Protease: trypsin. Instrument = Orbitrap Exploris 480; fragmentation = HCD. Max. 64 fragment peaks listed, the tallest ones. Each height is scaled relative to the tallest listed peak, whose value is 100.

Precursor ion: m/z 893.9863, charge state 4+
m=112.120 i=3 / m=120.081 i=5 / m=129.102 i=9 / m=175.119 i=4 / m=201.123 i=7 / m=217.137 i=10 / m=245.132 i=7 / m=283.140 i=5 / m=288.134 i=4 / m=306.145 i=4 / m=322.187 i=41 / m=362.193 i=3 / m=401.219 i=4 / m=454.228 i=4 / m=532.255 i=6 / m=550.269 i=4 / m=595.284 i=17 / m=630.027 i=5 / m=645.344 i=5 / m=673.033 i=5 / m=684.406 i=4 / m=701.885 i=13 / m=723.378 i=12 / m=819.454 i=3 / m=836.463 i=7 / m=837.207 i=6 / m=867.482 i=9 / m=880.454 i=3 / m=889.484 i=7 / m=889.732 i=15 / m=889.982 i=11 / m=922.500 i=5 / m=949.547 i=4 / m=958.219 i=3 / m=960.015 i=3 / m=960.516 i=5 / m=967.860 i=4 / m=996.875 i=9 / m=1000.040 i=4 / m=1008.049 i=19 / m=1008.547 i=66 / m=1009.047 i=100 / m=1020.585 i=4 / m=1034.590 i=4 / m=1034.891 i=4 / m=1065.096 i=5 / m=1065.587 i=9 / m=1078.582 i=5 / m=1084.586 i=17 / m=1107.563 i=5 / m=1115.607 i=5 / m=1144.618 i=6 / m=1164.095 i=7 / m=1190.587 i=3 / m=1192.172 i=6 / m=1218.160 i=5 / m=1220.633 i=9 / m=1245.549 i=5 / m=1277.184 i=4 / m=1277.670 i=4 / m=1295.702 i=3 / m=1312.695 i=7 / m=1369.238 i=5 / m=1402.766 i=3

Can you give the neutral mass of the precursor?
Taking the proton mass 1.00728 off the m/z and then multiplying by 4 gives 3571.916 Da.

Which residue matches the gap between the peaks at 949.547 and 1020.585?
The spacing of 71.038 matches alanine (A), whose residue mass is 71.037.

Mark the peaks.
{"imm. F": 120.081, "y1": 175.119, "a2": 201.123, "y2": 322.187, "y6(2+)": 362.193, "b5-18": 454.228, "y5": 595.284, "y16(3+)": 630.027, "y6": 723.378, "y7": 836.463, "b9": 880.454, "p-18(4+)": 889.484, "p-17(4+)": 889.732, "p-17(4+) 13C": 889.982, "y8": 949.547, "y25(3+)": 967.860, "y26(3+)": 996.875, "y9": 1020.585, "b30(3+)": 1084.586, "y30(3+)": 1115.607, "b21(2+)": 1164.095, "b11": 1190.587, "y21(2+)": 1192.172, "b22(2+)": 1220.633, "b23(2+)": 1277.184, "b24(2+)": 1312.695, "b25(2+)": 1369.238}

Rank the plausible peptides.
- EVAATISHAFYPVALDQRDELLLALLKGTDFR (prob. 99%)